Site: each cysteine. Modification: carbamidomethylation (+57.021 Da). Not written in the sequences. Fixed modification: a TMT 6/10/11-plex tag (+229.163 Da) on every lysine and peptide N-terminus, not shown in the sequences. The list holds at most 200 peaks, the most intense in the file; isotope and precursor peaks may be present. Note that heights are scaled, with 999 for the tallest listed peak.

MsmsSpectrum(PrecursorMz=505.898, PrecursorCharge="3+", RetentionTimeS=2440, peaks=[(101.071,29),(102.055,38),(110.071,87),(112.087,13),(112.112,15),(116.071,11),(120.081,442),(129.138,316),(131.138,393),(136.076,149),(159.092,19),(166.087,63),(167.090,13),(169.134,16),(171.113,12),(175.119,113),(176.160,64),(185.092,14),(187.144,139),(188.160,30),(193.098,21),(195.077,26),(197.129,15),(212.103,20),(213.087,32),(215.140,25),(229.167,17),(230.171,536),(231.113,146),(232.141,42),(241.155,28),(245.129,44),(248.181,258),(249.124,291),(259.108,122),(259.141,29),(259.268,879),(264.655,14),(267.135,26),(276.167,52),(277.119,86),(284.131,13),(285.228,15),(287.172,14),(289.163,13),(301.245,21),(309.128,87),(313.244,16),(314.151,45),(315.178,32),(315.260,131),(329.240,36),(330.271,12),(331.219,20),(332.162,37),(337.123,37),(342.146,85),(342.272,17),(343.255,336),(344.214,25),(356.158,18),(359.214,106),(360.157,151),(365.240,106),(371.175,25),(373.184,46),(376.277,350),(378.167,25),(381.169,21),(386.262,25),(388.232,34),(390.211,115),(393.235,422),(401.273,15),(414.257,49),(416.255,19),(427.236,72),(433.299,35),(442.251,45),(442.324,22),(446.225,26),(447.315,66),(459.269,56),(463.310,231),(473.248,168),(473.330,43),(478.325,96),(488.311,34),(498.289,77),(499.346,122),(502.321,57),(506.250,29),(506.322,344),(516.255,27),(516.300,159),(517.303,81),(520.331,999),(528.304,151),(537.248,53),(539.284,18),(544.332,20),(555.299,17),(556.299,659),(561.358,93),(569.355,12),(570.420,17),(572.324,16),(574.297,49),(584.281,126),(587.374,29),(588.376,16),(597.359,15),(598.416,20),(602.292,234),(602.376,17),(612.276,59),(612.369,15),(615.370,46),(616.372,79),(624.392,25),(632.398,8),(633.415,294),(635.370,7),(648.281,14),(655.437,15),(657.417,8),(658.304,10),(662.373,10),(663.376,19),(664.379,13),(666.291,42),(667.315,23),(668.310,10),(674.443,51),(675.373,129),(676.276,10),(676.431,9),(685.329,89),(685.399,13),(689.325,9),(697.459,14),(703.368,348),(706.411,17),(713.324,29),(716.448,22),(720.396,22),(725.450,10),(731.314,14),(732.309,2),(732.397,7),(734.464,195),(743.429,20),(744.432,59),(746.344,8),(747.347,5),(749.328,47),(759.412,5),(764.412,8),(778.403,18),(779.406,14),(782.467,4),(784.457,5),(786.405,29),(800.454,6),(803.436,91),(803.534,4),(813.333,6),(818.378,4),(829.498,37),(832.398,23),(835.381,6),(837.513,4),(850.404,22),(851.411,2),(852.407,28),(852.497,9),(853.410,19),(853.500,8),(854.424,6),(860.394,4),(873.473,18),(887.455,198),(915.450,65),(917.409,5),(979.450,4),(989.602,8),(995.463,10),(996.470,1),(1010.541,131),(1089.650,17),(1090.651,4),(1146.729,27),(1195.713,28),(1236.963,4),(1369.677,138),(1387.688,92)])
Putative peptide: YYFM[+15.9949]EM[+15.9949]NTR [very strong]
Modifications: oxidation on M4 and oxidation on M6
Elemental formula: C64[13C]4H99N14[15N]O20S2
Theoretical neutral mass: 1514.6737 Da
Backbone bonds with an ion: 8 of 8
Protein match: Biotin carboxylase 1 (accC1, P49787)
Protein positions: 285-293
Taxon: Bacillus subtilis
Neutral mass: 1514.672 Da
Peaks accounted for:
- immonium E, 102.055
- immonium R-17, 112.087
- immonium F, 120.081
- tag reporter, 129.138
- tag reporter, 131.138
- immonium Y, 136.076
- y(1), 175.119
- intact tag, 230.171
- y(2)-17, 259.141
- y(2), 276.167
- a(1), 365.240
- y(3)-17, 373.184
- y(3), 390.211
- b(1), 393.235
- y(4)-64, 473.248
- a(2), 528.304
- y(4), 537.248
- b(2), 556.299
- y(5)-64, 602.292
- y(5)-18, 648.281
- y(5), 666.291
- a(3), 675.373
- b(3), 703.368
- y(6)-64, 749.328
- b(4)-64, 786.405
- y(6), 813.333
- b(4)-18, 832.398
- b(4), 850.404
- b(4) isotope, 851.411
- b(5)-64, 915.450
- b(5), 979.450

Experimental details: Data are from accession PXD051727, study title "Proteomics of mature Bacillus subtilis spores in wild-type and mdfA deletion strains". Sampled organism(s): Bacillus subtilis PY79. Digest: trypsin. Spectrometer: Orbitrap Fusion.